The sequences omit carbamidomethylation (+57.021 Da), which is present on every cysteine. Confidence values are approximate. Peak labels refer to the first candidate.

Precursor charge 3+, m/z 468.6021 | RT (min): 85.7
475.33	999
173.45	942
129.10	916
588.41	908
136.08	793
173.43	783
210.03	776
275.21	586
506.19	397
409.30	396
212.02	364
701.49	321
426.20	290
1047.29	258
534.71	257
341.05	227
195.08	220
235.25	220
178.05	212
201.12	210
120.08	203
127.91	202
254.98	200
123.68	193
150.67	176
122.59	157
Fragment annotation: [(129.10, "y1-H2O"), (136.08, "Y immonium"), (195.08, "b2-NH3"), (275.21, "y2"), (426.20, "internal PNVD"), (475.33, "y4"), (588.41, "y5"), (701.49, "y6")]
Proposed peptide: NPNVDYLLSIKK, fairly high
PTMs: none; Calculated monoisotopic mass: 1402.7820 Da; Mass error: +1.7 ppm; Bond coverage: 4 of 11; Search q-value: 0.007; Protein match: Serine/threonine-protein kinase 31 (Stk31, Q99MW1); Location: 624-635; Precursor neutral mass: 1402.784 Da; Residues whose order the peaks leave open: N1-Y6, S9-I10

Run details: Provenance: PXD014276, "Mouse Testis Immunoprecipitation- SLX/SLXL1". The sample derives from Mus musculus. Recorded for this sample: material: testis lysate; treatment: SLX/SLXL1 antibody immunoprecipitation. Enzymatic digestion was performed using trypsin. Fragmentation used: HCD.